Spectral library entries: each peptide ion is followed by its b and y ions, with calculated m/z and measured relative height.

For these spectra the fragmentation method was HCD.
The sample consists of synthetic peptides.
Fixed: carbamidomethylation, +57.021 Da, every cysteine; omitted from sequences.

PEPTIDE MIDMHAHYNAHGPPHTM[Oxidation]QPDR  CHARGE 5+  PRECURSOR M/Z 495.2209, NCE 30
175.119 <0.854> (y1)
245.132 <0.167> (b2)
387.199 <0.473> (y3)
430.200 <0.420> (y11^3)
515.257 <0.554> (y4)
546.248 <0.221> (y14^3)
547.756 <0.741> (y9^2)
576.267 <1.000> (y10^2)
591.934 <0.493> (y15^3)
615.613 <0.796> (y16^3)
644.796 <0.551> (y11^2)
661.282 <0.280> (b11^2)
661.299 <0.280> (y17^3)
680.315 <0.151> (y12^2)
704.979 <0.171> (y18^3)
737.336 <0.167> (y13^2)
743.322 <0.630> (y19^3)
763.340 <0.439> (y6)
818.868 <0.182> (y14^2)

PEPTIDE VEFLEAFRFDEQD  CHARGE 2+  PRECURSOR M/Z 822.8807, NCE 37
134.045 <0.028> (y1)
229.118 <1.000> (b2)
262.103 <0.063> (y2)
376.187 <0.217> (b3)
489.271 <0.019> (b4)
653.241 <0.015> (y5)
809.342 <0.102> (y6)
956.411 <0.157> (y7)
992.520 <0.029> (b8)
1027.448 <0.345> (y8)
1156.491 <0.327> (y9)
1254.615 <0.088> (b10)
1269.575 <0.181> (y10)
1416.643 <0.151> (y11)

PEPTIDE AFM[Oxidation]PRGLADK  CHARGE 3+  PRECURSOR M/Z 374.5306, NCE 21
147.113 <0.056> (y1)
219.113 <0.086> (b2)
262.140 <0.023> (y2)
330.195 <0.002> (y6^2)
333.177 <0.013> (y3)
366.148 <0.024> (b3)
378.722 <0.428> (y7^2)
430.726 <0.001> (b8^2)
452.239 <1.000> (y8^2)
488.239 <0.002> (b9^2)
503.282 <0.008> (y5)
525.774 <0.672> (y9^2)
756.436 <0.034> (y7)
789.408 <0.008> (b7)

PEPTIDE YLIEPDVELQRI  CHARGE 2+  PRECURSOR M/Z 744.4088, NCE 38
132.102 <0.005> (y1)
277.155 <1.000> (b2)
288.203 <0.064> (y2)
390.239 <0.063> (b3)
416.262 <0.130> (y3)
485.272 <0.065> (y8^2)
519.281 <0.024> (b4)
529.346 <0.236> (y4)
658.388 <0.177> (y5)
757.457 <0.515> (y6)
872.484 <0.156> (y7)
969.536 <0.923> (y8)
1098.579 <0.260> (y9)
1211.663 <0.188> (y10)
1324.747 <0.016> (y11)

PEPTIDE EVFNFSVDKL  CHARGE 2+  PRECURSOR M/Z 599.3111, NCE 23
132.102 <0.129> (y1)
229.118 <0.372> (b2)
260.197 <0.144> (y2)
375.224 <0.260> (y3)
376.187 <0.054> (b3)
411.721 <0.024> (y7^2)
474.292 <0.147> (y4)
485.256 <0.348> (y8^2)
490.230 <0.056> (b4)
533.764 <0.036> (b9^2)
534.790 <0.023> (y9^2)
561.324 <0.625> (y5)
637.298 <0.075> (b5)
708.393 <0.429> (y6)
724.330 <0.024> (b6)
822.436 <0.471> (y7)
938.425 <0.057> (b8)
969.504 <1.000> (y8)
1066.520 <0.032> (b9)
1068.572 <0.018> (y9)

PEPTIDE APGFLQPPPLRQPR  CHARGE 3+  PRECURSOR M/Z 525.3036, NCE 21
169.097 <0.115> (b2)
226.119 <0.051> (b3)
373.187 <0.114> (b4)
432.264 <0.029> (y7^2)
480.791 <0.633> (y8^2)
486.271 <0.081> (b5)
544.820 <0.336> (y9^2)
601.362 <0.460> (y10^2)
614.330 <0.139> (b6)
674.896 <0.112> (y11^2)
703.407 <1.000> (y12^2)
751.933 <0.078> (y13^2)

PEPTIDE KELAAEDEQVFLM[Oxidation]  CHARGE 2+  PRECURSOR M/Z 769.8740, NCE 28
166.053 <1.000> (y1)
258.145 <0.026> (b2)
279.137 <0.929> (y2)
371.229 <0.048> (b3)
426.206 <0.388> (y3)
442.266 <0.071> (b4)
443.711 <0.021> (b8^2)
507.741 <0.120> (b9^2)
513.303 <0.085> (b5)
525.274 <0.060> (y4)
557.275 <0.129> (b10^2)
630.809 <0.042> (b11^2)
642.346 <0.084> (b6)
653.333 <0.016> (y5)
687.351 <0.013> (b12^2)
757.373 <0.072> (b7)
886.415 <0.064> (b8)
1014.474 <0.219> (b9)
1026.445 <0.005> (y8)
1097.482 <0.011> (y9)
1113.542 <0.435> (b10)
1260.611 <0.286> (b11)
1373.695 <0.109> (b12)

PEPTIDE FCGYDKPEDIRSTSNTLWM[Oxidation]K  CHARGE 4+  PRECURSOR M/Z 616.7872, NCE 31
147.113 <0.157> (y1)
294.148 <0.141> (y2)
297.159 <0.015> (y4^2)
308.106 <0.343> (b2)
365.128 <0.035> (b3)
480.228 <0.182> (y3)
542.261 <0.024> (y9^2)
565.279 <0.111> (y14^3)
593.312 <0.083> (y4)
607.977 <0.053> (y15^3)
643.218 <0.028> (b5)
646.319 <0.047> (y16^3)
676.853 <0.562> (y11^2)
694.359 <0.037> (y5)
700.674 <0.072> (y17^3)
719.681 <1.000> (y18^3)
734.367 <0.049> (y12^2)
773.024 <0.471> (y19^3)
773.345 <0.560> (b19^3)
798.888 <0.043> (y13^2)
847.414 <0.396> (y14^2)
885.891 <0.046> (b15^2)
911.462 <0.064> (y15^2)
936.415 <0.062> (b16^2)
968.975 <0.057> (y16^2)
992.957 <0.037> (b17^2)